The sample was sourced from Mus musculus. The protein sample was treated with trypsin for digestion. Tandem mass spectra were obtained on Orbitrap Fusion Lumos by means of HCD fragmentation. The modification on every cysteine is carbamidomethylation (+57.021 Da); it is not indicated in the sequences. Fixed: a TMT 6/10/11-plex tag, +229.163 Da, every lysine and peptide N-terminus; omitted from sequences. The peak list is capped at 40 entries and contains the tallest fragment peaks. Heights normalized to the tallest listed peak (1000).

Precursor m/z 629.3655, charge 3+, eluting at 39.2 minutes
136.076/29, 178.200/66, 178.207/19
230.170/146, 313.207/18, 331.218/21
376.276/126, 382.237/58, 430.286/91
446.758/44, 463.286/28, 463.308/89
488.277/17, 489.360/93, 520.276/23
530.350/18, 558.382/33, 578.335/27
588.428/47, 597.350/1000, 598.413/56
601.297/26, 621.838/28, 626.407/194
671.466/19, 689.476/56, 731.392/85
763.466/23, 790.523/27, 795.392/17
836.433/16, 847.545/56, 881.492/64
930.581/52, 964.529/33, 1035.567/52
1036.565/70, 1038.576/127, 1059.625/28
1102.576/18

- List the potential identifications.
  - TVPVHEM[Oxidation]GTTVIK | 0.99

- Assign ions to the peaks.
  626.407: b(4) | 230.170: whole tag | 376.276: y(1) | 489.360: y(2) | 430.286: b(2) | 382.237: b(5)²⁺ | 689.476: y(4) | 598.413: a(4) | 847.545: y(6) | 930.581: y(7)-CH4SO | 588.428: y(3) | 446.758: b(6)²⁺ | 1059.625: y(8)-CH4SO | 621.838: y(9)-H2O²⁺ | 790.523: y(5) | 520.276: b(7)²⁺ | 763.466: b(5) | 331.218: b(1) | 671.466: y(4)-H2O